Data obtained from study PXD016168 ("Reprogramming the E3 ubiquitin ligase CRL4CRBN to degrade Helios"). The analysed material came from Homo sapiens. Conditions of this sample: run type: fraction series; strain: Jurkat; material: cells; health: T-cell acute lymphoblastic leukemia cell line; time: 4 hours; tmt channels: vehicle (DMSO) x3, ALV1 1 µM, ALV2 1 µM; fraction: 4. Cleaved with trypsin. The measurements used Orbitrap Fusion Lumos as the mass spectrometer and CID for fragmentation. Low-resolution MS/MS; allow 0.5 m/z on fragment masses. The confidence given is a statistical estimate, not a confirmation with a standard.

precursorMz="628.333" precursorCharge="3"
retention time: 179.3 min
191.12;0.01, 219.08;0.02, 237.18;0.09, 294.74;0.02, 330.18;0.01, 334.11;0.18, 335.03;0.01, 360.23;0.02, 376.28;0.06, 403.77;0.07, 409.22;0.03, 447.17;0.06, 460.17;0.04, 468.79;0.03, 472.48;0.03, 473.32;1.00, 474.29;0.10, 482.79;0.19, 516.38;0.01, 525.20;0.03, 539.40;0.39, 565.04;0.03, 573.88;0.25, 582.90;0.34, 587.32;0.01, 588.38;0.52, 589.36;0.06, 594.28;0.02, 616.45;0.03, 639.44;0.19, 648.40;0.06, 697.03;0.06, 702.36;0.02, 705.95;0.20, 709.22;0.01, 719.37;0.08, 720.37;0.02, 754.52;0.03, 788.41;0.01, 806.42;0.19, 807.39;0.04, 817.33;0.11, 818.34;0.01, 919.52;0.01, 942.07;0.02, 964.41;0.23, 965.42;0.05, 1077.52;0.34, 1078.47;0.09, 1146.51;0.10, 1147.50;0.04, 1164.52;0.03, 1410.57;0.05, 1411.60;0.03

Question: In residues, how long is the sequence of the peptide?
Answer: 12 residues.

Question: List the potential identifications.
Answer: [+229.1629]-MNLNDFISMDPK[+229.1629]
Confidence: very high, 99%
Other candidates: none close

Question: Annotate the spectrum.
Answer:
237.18 → y2++
376.28 → y1
403.77 → y5++
409.22 → b5++
447.17 → a2
460.17 → y6++
473.32 → y2
474.29 → y2 isotope
482.79 → b6++
539.40 → b7++
573.88 → b8-H2O++
582.90 → b8++
588.38 → y3
589.36 → y3 isotope
639.44 → b9-H2O++ or y9-H2O++
697.03 → b10-H2O++
705.95 → b10++
719.37 → y4
720.37 → y4 isotope
754.52 → b11++
806.42 → y5
807.39 → y5 isotope
817.33 → b5
818.34 → b5 isotope
919.52 → y6
964.41 → b6
965.42 → b6 isotope
1077.52 → b7
1078.47 → b7 isotope
1146.51 → b8-H2O
1147.50 → b8-H2O isotope
1410.57 → b10
1411.60 → b10 isotope

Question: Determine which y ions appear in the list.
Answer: y1, y2, y3, y4, y5 and y6.

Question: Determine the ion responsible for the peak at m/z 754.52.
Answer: Ion: b11++. m/z: 754.52. Corresponds to the first 11 residues (MNLNDFISMDP), charge 2+.